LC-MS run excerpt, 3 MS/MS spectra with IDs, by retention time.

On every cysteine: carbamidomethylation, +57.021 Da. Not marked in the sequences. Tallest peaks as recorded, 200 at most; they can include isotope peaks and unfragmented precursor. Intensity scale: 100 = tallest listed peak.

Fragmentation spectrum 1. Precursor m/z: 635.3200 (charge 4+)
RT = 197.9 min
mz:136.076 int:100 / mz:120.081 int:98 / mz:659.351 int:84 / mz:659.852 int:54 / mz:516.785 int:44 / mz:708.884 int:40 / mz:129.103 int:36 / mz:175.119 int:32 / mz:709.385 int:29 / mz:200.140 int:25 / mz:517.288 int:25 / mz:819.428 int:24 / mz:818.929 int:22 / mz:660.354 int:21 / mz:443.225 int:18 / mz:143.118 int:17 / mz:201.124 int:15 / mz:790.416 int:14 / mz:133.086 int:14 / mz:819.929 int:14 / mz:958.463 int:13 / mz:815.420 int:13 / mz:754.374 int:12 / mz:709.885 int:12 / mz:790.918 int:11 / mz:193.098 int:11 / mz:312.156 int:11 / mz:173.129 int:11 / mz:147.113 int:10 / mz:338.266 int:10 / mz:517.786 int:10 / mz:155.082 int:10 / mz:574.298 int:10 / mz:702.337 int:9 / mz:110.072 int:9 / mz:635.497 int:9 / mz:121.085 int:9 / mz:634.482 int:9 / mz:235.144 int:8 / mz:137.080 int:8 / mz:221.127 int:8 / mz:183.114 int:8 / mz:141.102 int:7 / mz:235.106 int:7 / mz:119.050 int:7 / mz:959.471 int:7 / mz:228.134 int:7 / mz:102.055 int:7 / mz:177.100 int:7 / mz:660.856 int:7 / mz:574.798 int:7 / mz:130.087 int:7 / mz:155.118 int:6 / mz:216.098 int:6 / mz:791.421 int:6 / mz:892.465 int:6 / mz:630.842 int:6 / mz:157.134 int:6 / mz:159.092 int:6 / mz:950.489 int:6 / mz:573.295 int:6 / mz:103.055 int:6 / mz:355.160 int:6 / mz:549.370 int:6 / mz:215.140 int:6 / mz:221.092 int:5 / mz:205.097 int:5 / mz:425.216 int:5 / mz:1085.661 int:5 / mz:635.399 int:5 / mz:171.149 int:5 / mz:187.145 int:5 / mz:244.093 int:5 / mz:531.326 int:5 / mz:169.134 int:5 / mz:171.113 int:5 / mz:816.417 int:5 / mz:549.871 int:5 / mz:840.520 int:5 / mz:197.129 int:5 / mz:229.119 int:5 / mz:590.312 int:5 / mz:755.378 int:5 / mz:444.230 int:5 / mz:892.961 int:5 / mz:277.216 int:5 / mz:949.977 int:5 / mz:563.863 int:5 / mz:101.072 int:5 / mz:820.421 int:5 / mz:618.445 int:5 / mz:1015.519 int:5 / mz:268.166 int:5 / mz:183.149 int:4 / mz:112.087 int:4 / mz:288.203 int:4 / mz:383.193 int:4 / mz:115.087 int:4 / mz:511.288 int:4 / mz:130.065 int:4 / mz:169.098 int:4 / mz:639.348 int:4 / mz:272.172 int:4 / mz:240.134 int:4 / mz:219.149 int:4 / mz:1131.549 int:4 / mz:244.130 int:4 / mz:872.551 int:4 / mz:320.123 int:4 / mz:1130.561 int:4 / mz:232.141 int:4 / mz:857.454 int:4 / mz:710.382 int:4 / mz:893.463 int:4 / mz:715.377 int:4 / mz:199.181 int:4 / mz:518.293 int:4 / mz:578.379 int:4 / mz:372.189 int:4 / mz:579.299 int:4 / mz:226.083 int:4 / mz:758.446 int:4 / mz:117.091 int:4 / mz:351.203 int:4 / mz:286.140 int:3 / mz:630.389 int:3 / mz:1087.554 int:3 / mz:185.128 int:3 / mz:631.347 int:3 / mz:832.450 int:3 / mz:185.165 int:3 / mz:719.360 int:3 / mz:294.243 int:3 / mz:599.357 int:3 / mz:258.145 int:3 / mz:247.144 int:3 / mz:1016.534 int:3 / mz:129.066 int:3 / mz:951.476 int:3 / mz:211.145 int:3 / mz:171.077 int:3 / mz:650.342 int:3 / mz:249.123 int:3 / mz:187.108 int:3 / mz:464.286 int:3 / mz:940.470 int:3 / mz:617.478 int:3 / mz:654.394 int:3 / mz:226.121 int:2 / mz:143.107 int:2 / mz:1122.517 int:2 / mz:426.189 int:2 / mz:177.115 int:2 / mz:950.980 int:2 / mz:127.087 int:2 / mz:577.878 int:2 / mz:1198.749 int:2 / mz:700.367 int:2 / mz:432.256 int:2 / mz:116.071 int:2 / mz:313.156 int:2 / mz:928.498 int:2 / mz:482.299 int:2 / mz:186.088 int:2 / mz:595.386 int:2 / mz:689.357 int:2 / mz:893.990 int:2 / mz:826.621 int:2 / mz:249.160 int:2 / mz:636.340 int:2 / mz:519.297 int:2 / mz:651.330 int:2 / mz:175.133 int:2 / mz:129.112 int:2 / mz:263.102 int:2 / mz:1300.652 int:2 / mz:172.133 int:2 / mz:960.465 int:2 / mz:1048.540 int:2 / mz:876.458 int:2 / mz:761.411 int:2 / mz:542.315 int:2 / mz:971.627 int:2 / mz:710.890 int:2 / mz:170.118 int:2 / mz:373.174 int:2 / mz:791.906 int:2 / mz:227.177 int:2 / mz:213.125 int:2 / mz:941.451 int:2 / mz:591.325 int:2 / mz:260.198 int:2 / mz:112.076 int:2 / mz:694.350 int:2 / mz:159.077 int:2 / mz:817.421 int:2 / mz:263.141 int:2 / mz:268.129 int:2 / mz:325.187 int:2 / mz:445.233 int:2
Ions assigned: 136.076 = Imm-Y; 120.081 = Imm-F; 659.351 = y11(2+); 659.852 = y11(2+) iso1; 516.785 = y8(2+); 708.884 = y12(2+); 175.119 = y1; 709.385 = y12(2+) iso1; 200.140 = internal KA; 517.288 = y8(2+) iso1; 819.428 = y14(2+) iso1; 818.929 = y14(2+); 660.354 = y11(2+) iso2; 443.225 = b4; 143.118 = internal GI-CO; 201.124 = internal SI; 790.416 = y13(2+); 819.929 = y14(2+) iso2; 958.463 = b9; 815.420 = y6-NH3; 754.374 = b7; 709.885 = y12(2+) iso2; 790.918 = y13(2+) iso1; 193.098 = internal GY-CO; 312.156 = internal PVD; 173.129 = internal SI-CO; 517.786 = y8(2+) iso2; 574.298 = y9(2+); 702.337 = y5-NH3; 121.085 = Imm-F iso1; 235.144 = internal YV-CO; 137.080 = Imm-Y iso1; 183.114 = internal SI-H2O; 141.102 = internal AP-CO; 235.106 = internal DF-CO; 959.471 = b9 iso1; 102.055 = Imm-E; 177.100 = internal FG-CO; 660.856 = y11(2+) iso3; 574.798 = y9(2+) iso1; 216.098 = a2; 791.421 = y13(2+) iso2; 892.465 = y15(2+); 630.842 = y10(2+); 573.295 = y4-NH3; 355.160 = b3-NH3; 221.092 = internal GY; 205.097 = internal FG; 425.216 = b4-H2O; 244.093 = b2; 169.134 = internal PV-CO; 171.113 = internal GI; 816.417 = y6-NH3 iso1; 197.129 = internal PV; 229.119 = internal ID; 755.378 = b7 iso1; 444.230 = b4 iso1; 892.961 = y15(2+) iso1; 949.977 = y16(2+); 101.072 = Imm-Q; 268.166 = internal APV; 112.087 = Imm-R-NH3; 383.193 = internal APVD; 169.098 = internal AP; 639.348 = b6; 240.134 = internal EK-H2O; 320.123 = internal DFG; 1130.561 = y9-NH3; 710.382 = y12(2+) iso3; 893.463 = y15(2+) iso2; 199.181 = internal IL-CO; 518.293 = y8(2+) iso3; 372.189 = b3; 226.083 = b2-H2O; 286.140 = internal GID; 631.347 = y10(2+) iso1; 832.450 = y6; 719.360 = y5; 258.145 = internal EK; 650.342 = y11-H2O(2+); 700.367 = y12-NH3(2+); 928.498 = y7-NH3; 129.112 = Imm-R; 263.102 = internal DF; 373.174 = internal GIDS; 227.177 = internal IL; 817.421 = y6-NH3 iso2; 263.141 = internal YV; 445.233 = b4 iso2
Candidates, best first:
1. NEKAPVDFGYVGIDSILEQMRR via the M+1 peak: good, 90%
Modifications: none
Calculated monoisotopic mass: 2536.2744 Da
Intensity explained: 71%
Organism: Homo sapiens

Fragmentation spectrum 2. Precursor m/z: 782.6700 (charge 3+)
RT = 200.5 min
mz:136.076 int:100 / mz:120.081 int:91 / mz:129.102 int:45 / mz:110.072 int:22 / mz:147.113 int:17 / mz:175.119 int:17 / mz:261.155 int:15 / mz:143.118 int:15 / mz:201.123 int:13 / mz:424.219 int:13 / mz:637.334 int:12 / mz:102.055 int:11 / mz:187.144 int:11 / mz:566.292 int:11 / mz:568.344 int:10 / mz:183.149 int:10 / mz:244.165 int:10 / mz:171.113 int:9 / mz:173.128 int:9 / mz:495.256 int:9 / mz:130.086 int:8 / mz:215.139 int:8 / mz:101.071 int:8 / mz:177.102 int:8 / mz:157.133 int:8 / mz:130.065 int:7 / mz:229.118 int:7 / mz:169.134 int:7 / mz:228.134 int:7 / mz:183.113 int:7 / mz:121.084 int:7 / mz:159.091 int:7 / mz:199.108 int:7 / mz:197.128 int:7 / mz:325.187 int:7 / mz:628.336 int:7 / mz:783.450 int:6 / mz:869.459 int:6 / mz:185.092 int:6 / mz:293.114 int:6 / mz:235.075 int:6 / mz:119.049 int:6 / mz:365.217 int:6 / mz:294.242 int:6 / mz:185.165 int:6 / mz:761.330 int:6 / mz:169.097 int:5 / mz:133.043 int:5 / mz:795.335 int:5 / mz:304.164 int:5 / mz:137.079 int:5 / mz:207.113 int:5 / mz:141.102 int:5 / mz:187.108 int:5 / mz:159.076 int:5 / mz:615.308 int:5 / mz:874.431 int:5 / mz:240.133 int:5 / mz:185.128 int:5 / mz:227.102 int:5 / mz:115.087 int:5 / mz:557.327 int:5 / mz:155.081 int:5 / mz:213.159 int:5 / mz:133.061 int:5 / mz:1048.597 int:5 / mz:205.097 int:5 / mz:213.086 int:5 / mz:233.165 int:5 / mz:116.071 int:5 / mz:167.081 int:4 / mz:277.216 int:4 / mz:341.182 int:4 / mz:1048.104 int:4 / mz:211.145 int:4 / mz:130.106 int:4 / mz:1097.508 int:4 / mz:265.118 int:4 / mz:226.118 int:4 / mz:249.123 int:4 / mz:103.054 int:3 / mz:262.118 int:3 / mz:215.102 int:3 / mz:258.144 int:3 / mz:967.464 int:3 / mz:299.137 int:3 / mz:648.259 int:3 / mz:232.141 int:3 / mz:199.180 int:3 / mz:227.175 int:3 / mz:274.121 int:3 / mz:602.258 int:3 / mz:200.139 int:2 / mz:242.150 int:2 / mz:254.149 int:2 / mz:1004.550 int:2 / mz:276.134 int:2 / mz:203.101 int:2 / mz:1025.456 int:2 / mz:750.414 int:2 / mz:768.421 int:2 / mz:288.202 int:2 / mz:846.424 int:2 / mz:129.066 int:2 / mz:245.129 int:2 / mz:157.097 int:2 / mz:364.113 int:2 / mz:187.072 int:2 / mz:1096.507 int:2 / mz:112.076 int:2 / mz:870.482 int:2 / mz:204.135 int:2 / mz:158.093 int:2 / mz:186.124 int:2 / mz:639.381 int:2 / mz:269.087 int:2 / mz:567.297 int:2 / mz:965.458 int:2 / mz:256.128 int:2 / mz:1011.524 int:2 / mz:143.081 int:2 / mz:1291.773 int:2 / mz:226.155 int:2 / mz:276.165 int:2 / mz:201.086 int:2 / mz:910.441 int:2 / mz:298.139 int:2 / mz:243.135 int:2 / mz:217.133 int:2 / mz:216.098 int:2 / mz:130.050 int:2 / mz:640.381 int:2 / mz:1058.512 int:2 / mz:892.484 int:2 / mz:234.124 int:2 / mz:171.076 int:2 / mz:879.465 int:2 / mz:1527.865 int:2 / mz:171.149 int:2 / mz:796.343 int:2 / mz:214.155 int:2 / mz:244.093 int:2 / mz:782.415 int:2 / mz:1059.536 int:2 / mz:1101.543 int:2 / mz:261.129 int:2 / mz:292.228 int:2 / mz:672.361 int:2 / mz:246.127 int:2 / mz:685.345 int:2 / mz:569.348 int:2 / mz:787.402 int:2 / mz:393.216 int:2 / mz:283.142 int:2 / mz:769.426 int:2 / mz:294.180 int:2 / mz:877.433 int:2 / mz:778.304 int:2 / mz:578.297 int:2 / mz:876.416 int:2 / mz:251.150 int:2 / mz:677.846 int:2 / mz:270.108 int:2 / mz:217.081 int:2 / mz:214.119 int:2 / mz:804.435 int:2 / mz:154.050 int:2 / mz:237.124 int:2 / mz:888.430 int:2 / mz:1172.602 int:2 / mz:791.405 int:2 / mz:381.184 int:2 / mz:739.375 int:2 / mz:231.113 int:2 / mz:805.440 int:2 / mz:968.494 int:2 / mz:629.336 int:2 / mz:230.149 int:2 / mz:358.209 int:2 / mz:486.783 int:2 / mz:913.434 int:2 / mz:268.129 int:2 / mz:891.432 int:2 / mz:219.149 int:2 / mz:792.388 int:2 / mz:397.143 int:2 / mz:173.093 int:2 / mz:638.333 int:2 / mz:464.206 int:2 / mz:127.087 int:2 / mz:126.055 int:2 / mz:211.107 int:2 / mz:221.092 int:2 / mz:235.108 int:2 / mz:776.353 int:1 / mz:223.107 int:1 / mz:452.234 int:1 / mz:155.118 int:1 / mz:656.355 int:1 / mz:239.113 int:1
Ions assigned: 136.076 = Imm-Y; 120.081 = Imm-F; 129.102 = y1-H2O; 147.113 = y1; 261.155 = y3; 424.219 = y4; 637.334 = y7; 102.055 = Imm-E; 566.292 = y6; 495.256 = y5; 130.086 = y1-NH3; 121.084 = Imm-F iso1; 235.075 = b2; 133.043 = Imm-C(cam); 795.335 = b7; 137.079 = Imm-Y iso1; 187.108 = y2-NH3; 648.259 = b6; 750.414 = y8; 364.113 = b3; 1096.507 = y11; 204.135 = y2; 186.124 = y2-H2O; 567.297 = y6 iso1; 910.441 = y9; 171.076 = b2-CH4SO; 796.343 = b7 iso1; 778.304 = b7-NH3; 214.119 = internal AAA; 638.333 = y7 iso1
Candidates, best first:
1. SM[+15.9949]EVANFYYEADCLAAAYGGK: firm, 99%
Modifications: oxidation on M2
Calculated monoisotopic mass: 2344.9980 Da
Precursor error: -4.2 ppm
Intensity explained: 38%
Organism: Homo sapiens

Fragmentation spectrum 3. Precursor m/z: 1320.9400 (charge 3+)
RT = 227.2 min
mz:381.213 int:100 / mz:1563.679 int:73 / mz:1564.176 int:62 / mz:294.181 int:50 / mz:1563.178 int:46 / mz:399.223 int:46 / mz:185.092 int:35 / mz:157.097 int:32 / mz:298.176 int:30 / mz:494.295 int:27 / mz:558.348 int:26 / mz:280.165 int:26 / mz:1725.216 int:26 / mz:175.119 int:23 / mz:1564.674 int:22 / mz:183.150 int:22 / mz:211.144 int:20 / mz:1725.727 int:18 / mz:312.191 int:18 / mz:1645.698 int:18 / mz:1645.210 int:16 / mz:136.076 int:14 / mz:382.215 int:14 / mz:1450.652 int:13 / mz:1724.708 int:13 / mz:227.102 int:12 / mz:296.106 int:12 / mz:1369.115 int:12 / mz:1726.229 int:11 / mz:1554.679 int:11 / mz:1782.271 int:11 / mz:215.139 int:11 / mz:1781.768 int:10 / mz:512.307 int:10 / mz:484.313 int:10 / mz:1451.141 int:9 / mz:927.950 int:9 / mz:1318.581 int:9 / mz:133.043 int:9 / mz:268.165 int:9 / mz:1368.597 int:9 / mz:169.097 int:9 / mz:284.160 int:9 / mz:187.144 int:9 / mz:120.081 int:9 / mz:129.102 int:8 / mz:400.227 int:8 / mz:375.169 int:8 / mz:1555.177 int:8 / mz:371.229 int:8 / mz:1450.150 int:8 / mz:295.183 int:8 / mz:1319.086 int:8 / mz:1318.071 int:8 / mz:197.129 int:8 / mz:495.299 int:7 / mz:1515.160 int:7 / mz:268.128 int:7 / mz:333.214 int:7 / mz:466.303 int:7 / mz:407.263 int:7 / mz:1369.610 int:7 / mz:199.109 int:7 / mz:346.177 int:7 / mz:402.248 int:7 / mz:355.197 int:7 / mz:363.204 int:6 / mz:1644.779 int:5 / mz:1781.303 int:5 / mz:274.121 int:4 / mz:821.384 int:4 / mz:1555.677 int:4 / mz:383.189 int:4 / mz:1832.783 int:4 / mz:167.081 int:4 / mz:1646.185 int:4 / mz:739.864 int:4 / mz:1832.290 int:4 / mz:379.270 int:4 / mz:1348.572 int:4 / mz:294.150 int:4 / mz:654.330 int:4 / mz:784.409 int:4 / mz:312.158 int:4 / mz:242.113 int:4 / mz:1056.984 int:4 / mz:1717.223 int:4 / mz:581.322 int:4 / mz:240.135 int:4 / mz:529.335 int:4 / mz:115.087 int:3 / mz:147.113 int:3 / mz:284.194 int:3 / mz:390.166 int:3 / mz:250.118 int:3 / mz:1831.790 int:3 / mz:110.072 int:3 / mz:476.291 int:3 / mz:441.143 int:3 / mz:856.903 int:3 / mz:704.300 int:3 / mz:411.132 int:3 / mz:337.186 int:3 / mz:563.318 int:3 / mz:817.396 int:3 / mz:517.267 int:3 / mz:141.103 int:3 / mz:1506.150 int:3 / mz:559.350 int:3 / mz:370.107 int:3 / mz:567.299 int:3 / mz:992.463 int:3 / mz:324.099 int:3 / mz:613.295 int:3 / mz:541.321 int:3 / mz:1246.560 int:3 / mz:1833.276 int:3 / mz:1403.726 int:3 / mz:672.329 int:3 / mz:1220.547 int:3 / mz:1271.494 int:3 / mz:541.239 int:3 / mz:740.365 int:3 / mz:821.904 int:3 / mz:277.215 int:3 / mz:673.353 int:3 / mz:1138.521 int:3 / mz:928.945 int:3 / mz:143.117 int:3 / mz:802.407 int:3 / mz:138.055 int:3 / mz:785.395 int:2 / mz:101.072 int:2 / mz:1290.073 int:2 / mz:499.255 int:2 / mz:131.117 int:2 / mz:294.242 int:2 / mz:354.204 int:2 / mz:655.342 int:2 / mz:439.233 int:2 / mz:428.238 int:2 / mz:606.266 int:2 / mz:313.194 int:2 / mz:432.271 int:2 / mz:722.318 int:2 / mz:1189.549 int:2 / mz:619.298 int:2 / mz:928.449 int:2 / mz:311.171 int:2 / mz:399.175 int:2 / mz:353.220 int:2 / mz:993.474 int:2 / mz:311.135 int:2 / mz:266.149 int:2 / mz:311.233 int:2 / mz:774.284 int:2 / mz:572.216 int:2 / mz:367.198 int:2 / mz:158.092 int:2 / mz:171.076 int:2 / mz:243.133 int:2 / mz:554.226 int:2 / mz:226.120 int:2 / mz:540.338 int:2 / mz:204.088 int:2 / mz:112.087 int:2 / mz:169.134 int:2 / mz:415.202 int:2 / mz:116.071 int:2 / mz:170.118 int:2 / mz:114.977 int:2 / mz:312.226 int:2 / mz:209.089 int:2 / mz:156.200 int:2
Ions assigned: 381.213 = b4-H2O; 1563.679 = y26(2+) iso1; 1564.176 = y26(2+) iso2; 294.181 = internal PLT-H2O; 1563.178 = y26(2+); 399.223 = b4; 185.092 = b2; 157.097 = a2; 298.176 = b3; 494.295 = b5-H2O; 558.348 = y4; 280.165 = b3-H2O; 1725.216 = y28(2+) iso1; 175.119 = y1; 1564.674 = y26(2+) iso3; 183.150 = internal PL-CO; 211.144 = internal PL; 1725.727 = y28(2+) iso2; 312.191 = internal PLT; 136.076 = Imm-Y; 382.215 = b4-H2O iso1; 1450.652 = y24(2+) iso1; 1724.708 = y28(2+); 227.102 = internal PE; 296.106 = internal CY-CO; 1726.229 = y28(2+) iso3; 1554.679 = y26-NH3(2+); 215.139 = internal LT; 512.307 = b5; 484.313 = a5; 1451.141 = y24(2+) iso2; 927.950 = y15(2+); 1318.581 = y22(2+) iso1; 133.043 = Imm-C(cam); 1368.597 = y23(2+); 187.144 = internal LT-CO; 120.081 = Imm-F; 400.227 = b4 iso1; 375.169 = internal TIC; 1555.177 = y26-NH3(2+) iso1; 371.229 = a4; 1450.150 = y24(2+); 295.183 = internal PLT-H2O iso1; 1319.086 = y22(2+) iso2; 1318.071 = y22(2+); 197.129 = internal LT-H2O; 495.299 = b5-H2O iso1; 199.109 = internal PE-CO; 1781.303 = y29(2+); 274.121 = internal IC; 821.384 = y12(2+); 1555.677 = y26-NH3(2+) iso2; 1832.783 = y30(2+) iso2; 167.081 = b2-H2O; 739.864 = y11(2+); 1832.290 = y30(2+) iso1; 654.330 = b6-H2O; 784.409 = y6-H2O; 1056.984 = y17(2+); 390.166 = internal YPE; 1831.790 = y30(2+); 856.903 = y13(2+); 337.186 = y5(2+); 817.396 = b7-H2O; 1506.150 = y25-NH3(2+); 559.350 = y4 iso1; 992.463 = y16(2+); 324.099 = internal CY; 541.321 = y4-NH3; 1833.276 = y30(2+) iso3; 672.329 = b6; 1220.547 = y9-NH3; 740.365 = y11(2+) iso1; 1138.521 = y18(2+); 928.945 = y15(2+) iso2; 802.407 = y6; 785.395 = y6-NH3; 101.072 = Imm-Q; 428.238 = y3-NH3; 313.194 = internal PLT iso1; 619.298 = y9(2+); 928.449 = y15(2+) iso1; 158.092 = y1-NH3; 540.338 = y4-H2O; 112.087 = Imm-R-NH3; 209.089 = internal PE-H2O
Candidates, best first:
1. SPLTICYPEYTGSNTYEEAAAYIQCQFEDLNRR via the M+1 peak: good, 90%
Modifications: only the fixed ones
Calculated monoisotopic mass: 3958.7778 Da
Intensity explained: 75%
Organism: Homo sapiens

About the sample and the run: Species sampled: Homo sapiens. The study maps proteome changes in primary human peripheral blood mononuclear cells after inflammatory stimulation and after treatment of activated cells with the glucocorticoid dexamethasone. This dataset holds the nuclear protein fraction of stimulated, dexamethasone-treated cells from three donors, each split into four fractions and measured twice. Conditions of this sample: material: peripheral blood mononuclear cells; treatment: inflammatory stimulation plus dexamethasone; extract: nuclear proteins; method: Q Exactive LC-MS/MS. The digest was prepared with trypsin. Peptides were fragmented with HCD.